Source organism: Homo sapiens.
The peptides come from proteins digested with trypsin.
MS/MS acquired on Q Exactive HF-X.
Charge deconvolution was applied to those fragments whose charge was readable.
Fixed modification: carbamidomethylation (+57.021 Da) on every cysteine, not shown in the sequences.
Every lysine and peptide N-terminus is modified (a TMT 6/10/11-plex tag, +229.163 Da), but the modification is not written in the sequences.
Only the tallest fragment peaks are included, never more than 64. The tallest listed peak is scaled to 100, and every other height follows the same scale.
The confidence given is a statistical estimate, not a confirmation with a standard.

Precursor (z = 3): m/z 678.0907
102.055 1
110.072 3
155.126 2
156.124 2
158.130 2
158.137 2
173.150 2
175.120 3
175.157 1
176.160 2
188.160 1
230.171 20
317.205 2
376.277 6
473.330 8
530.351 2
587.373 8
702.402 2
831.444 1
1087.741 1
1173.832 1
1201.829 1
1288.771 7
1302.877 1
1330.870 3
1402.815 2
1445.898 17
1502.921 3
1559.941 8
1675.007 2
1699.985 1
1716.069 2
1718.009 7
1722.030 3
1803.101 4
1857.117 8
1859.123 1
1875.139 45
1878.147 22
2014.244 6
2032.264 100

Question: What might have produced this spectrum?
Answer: SGKKLEDNPK (0.99)

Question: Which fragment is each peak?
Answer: Imm-E at 102.06, whole tag at 230.17, b1+ at 317.21, y1+ at 376.28, y2+ at 473.33, y3+ at 587.37, y4+ at 702.40, y5+ at 831.44, a5+ at 1173.83, b5+ at 1201.83, a6+ at 1302.88, b6+ at 1330.87, b7+ at 1445.90, b8+ at 1559.94, y9+ at 1716.07, precursor+ at 2032.26

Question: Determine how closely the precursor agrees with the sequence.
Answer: theoretical_mz=678.0906; error=+0.2 ppm.